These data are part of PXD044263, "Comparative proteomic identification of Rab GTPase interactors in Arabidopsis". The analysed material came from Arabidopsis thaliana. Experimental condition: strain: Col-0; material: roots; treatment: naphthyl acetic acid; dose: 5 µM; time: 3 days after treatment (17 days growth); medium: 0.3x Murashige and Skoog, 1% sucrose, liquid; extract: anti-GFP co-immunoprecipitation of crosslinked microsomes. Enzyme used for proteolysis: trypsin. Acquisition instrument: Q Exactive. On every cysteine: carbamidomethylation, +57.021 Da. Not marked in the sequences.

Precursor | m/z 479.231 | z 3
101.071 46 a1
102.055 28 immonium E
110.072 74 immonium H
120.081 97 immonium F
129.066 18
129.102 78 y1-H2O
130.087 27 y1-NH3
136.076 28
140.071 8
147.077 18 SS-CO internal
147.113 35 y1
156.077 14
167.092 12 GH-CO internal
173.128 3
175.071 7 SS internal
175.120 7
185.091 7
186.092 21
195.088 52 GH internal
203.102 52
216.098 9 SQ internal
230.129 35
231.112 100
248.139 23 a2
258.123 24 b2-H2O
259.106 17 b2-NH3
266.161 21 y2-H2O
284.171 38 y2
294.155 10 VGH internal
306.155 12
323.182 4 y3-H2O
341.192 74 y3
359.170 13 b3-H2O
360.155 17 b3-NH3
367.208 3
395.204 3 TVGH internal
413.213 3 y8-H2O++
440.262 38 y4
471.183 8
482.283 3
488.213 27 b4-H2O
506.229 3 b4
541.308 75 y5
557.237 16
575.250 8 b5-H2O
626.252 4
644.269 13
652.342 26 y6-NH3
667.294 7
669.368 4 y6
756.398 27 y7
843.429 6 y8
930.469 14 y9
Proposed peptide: QFTESSSQTVGHK
Match confidence: 0.99
Modifications: none
Theoretical neutral mass: 1434.6739 Da
Backbone bonds with an ion: 9 of 12
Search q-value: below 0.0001
Precursor neutral mass: 1434.671 Da
Order not fixed by the main ion series: Q1-E4